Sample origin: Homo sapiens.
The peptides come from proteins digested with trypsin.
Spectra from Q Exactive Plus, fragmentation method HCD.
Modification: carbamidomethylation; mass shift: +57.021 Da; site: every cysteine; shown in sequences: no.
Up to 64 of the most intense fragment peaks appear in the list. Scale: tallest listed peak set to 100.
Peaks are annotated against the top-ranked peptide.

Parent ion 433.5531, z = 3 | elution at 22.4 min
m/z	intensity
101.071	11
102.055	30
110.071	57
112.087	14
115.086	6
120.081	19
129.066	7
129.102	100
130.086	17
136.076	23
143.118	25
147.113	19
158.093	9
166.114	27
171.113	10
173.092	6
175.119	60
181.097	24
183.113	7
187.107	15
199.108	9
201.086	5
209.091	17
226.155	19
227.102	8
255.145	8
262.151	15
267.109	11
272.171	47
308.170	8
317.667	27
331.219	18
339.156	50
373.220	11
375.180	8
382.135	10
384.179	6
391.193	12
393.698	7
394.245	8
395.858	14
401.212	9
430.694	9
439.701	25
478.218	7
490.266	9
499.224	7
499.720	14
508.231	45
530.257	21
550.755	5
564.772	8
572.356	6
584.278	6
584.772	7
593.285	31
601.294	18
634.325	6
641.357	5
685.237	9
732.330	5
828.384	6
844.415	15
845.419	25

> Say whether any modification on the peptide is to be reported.
Yes. Modification list: deamidation on N9.

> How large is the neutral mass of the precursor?
It is 1297.637 Da, since (m/z − 1.00728) × 3 gives that value.

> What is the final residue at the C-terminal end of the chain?
Arginine, R.

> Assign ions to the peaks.
y1 (175.119); y2 (331.219); y2(2+) (166.114); y5 (634.325); y5(2+) (317.667); y6(2+) (375.180); y7(2+) (439.701); y8(2+) (508.231); y8(3+) (339.156); y9(2+) (564.772); y10(2+) (593.285); y10(3+) (395.858); b2 (171.113); y1-NH3 (158.093); y6-NH3 (732.330); y7-H2O(2+) (430.694); y8-H2O(2+) (499.224); y8-NH3(2+) (499.720); y10-H2O(2+) (584.278); y10-NH3(2+) (584.772); a2 (143.118); internal GIH (308.170); internal HED (382.135); imm(E) (102.055); imm(H) (110.071); imm(R-NH3) (112.087)

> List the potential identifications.
LGIHEDSTN[+0.9840]RR
P(correct): 0.99